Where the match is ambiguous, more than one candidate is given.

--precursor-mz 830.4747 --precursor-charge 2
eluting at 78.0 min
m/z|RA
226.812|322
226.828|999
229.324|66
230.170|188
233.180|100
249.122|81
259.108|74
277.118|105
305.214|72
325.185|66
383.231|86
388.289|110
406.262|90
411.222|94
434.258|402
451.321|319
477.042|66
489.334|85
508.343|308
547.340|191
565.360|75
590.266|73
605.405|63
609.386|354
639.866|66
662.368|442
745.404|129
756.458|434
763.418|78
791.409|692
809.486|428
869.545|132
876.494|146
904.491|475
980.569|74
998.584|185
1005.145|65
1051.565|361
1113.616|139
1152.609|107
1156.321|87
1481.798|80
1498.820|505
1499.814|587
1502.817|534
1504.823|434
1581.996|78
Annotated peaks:
* 451.32 = y1 +K(tmtpro)
* 508.34 = y2 +G
* 609.39 = y3 +T
* 756.46 = y4 +F
* 869.55 = y5 +I
* 998.58 = y6 +E
* 1113.62 = y7 +D
* 434.26 = b1 +(tmtpro)-E
* 547.34 = b2 +I
* 662.37 = b3 +D
* 791.41 = b4 +E
* 904.49 = b5 +I
* 1051.57 = b6 +F
* 1152.61 = b7 +T
* 980.57 = y6-H2O
* 406.26 = a1
* 763.42 = a4
* 876.49 = a5
* 249.12 = internal-FT
* 305.21 = tag ion
Best candidate: (tmtpro)-EIDEIFTGK(tmtpro)
Certainty: confident, 99%
Could also be: none found
Theoretical neutral mass: 1658.9376 Da
Error: -1.7 ppm
Share of listed intensity explained: 48%
Bonds covered: 8 of 8
Organism: Bdellovibrio bacteriovorus
Neutral mass: 1658.935 Da
Residues the ladder does not order: none

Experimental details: The sample originates from Bdellovibrio bacteriovorus HD100. Sample details: strain: HD100 and K-12 MG1655; material: cell pellet; genotype: wild type; medium: Ca/HEPES buffer. For digestion, trypsin was used. For these measurements the instrument was Orbitrap Fusion Lumos.